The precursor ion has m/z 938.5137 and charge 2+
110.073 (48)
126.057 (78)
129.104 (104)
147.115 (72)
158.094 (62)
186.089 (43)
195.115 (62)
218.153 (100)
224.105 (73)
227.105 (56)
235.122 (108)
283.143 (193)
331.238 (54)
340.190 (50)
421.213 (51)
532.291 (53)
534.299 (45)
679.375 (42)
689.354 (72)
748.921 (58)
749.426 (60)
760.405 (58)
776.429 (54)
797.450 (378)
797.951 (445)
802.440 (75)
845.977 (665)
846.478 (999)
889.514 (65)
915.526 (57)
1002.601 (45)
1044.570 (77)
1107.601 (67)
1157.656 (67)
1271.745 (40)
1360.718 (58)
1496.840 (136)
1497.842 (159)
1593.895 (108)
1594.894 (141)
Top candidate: NAPPPELLEIINEDIAK (high)
PTMs: none | Formula: C84H138N20O28 | Precursor mass error: +7.4 ppm | Matched intensity: 86% | Cleavages seen: 11 of 16 | Source protein: Protein disulfide-isomerase A6 (PDIA6, Q15084) | Residues: 272-288 | Species: Homo sapiens | Observed mass: 1875.013 Da
Peaks accounted for:
110.073 (48) <unknown>
126.057 (78) <unknown>
129.104 (104) <y1-H2O>
147.115 (72) <y1>
158.094 (62) <a2>
186.089 (43) <b2>
195.115 (62) <internal PP>
218.153 (100) <y2>
224.105 (73) <unknown>
227.105 (56) <internal PE>
235.122 (108) <unknown>
283.143 (193) <b3>
331.238 (54) <y3>
340.190 (50) <internal PEL>
421.213 (51) <internal PPPE>
532.291 (53) <unknown>
534.299 (45) <internal PPPEL>
679.375 (42) <internal PPELLE>
689.354 (72) <y6>
748.921 (58) <y13²⁺>
749.426 (60) <y13²⁺ isotope>
760.405 (58) <unknown>
776.429 (54) <unknown>
797.450 (378) <y14²⁺>
797.951 (445) <y14²⁺ isotope>
802.440 (75) <y7>
845.977 (665) <y15²⁺>
846.478 (999) <y15²⁺ isotope>
889.514 (65) <unknown>
915.526 (57) <y8>
1002.601 (45) <unknown>
1044.570 (77) <y9>
1107.601 (67) <unknown>
1157.656 (67) <y10>
1271.745 (40) <unknown>
1360.718 (58) <unknown>
1496.840 (136) <y13>
1497.842 (159) <y13 isotope>
1593.895 (108) <y14>
1594.894 (141) <y14 isotope>

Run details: The biological source of the sample is Homo sapiens. Fragmentation: HCD.